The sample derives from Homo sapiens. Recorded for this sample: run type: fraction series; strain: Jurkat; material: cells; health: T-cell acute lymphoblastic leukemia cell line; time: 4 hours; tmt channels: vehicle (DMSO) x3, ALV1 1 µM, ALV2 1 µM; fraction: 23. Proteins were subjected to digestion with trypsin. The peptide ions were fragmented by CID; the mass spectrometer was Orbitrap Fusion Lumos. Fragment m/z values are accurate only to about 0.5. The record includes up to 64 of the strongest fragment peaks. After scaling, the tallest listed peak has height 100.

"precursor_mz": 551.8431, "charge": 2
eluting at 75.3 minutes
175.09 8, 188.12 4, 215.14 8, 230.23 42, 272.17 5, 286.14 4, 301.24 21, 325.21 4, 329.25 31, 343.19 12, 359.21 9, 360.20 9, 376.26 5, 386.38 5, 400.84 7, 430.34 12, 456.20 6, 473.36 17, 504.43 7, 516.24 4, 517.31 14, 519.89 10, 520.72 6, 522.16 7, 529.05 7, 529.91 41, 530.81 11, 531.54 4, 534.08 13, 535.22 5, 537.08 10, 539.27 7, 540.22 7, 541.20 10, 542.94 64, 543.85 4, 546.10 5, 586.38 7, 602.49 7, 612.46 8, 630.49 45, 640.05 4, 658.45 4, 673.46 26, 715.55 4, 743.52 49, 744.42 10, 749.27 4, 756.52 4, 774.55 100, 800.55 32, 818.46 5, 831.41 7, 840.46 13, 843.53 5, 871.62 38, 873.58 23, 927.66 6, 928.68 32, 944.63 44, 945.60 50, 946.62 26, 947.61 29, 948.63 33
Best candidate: [TMT6plex]-VTSLLGAGR, probability 99%
Modifications: a TMT 6/10/11-plex tag on the N-terminus | Molecular formula: C45[13C]4H88N13[15N]O14 | Error: +0.7 ppm | Explained intensity: 53% | Source protein: Bromodomain and WD repeat-containing protein 1 (BRWD1, Q9NSI6) | Protein positions: 100-108
Ion assignments: 175.09 y1+, 360.20 y4+, 473.36 y5+, 586.38 y6+, 673.46 y7+, 774.55 y8+, 329.25 b1+, 430.34 b2+, 517.31 b3+, 630.49 b4+, 743.52 b5+, 800.55 b6+, 871.62 b7+, 928.68 b8+, 215.14 y2-NH3+, 286.14 y3-NH3+, 343.19 y4-NH3+, 756.52 y8-H2O+, 612.46 b4-H2O+, 301.24 a1+, 602.49 a4+, 715.55 a5+, 542.94 p-H2O++, 744.42 b5+ isotope